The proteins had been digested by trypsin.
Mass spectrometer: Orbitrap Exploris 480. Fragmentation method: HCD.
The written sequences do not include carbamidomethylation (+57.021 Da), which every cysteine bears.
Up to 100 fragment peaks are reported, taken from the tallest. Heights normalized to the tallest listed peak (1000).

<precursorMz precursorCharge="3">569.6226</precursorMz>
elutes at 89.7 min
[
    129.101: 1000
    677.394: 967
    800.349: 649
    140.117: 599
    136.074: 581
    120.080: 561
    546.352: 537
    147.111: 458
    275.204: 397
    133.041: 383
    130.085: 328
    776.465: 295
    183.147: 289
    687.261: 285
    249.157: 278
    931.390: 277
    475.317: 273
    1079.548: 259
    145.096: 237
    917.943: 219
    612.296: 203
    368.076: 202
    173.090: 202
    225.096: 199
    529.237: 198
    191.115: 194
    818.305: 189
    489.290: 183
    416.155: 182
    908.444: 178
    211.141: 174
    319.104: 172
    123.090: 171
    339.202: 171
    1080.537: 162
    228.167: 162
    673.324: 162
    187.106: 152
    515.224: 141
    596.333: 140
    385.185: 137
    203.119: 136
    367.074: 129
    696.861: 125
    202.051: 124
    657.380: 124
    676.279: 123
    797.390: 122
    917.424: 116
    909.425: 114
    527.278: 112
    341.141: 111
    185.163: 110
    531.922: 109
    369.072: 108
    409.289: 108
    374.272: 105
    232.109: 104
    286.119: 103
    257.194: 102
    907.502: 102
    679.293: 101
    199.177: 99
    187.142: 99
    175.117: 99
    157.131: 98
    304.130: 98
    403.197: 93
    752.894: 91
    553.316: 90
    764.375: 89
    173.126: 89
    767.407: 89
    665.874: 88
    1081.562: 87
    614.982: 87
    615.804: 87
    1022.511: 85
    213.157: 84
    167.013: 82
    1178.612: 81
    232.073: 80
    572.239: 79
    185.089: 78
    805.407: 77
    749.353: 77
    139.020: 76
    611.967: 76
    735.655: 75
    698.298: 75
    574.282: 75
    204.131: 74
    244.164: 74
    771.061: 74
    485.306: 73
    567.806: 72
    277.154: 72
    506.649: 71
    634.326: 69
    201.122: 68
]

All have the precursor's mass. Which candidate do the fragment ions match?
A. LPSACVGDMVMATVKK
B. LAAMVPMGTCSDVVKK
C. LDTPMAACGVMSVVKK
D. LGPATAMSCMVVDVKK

The answer is A, LPSACVGDMVMATVKK. Matched fragment ions of the b and y series: 16 for A, 4 for B, 4 for C and 6 for D.

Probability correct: 90%
Ions assigned:
| m/z | ion |
|---|---|
| 129.101 | y1-H2O |
| 677.394 | y6 |
| 800.349 | b8 |
| 546.352 | y5 |
| 147.111 | y1 |
| 275.204 | y2 |
| 133.041 | imm. C(cam) |
| 130.085 | y1-NH3 |
| 776.465 | y7 |
| 183.147 | a2 |
| 931.390 | b9 |
| 475.317 | y4 |
| 1079.548 | y10 |
| 529.237 | b5 |
| 416.155 | internal-PSAC |
| 211.141 | b2 |
| 319.104 | internal-SAC |
| 339.202 | y6²⁺ |
| 515.224 | internal-PSACV |
| 797.390 | y15²⁺ |
| 531.922 | y15³⁺ |
| 374.272 | y3 |
| 286.119 | internal-MAT-H2O |
| 257.194 | y2-H2O |
| 907.502 | y8 |
| 304.130 | internal-MAT |
| 403.197 | internal-VMAT |
| 1022.511 | y9 |
| 1178.612 | y11 |
| 572.239 | internal-PSACVG |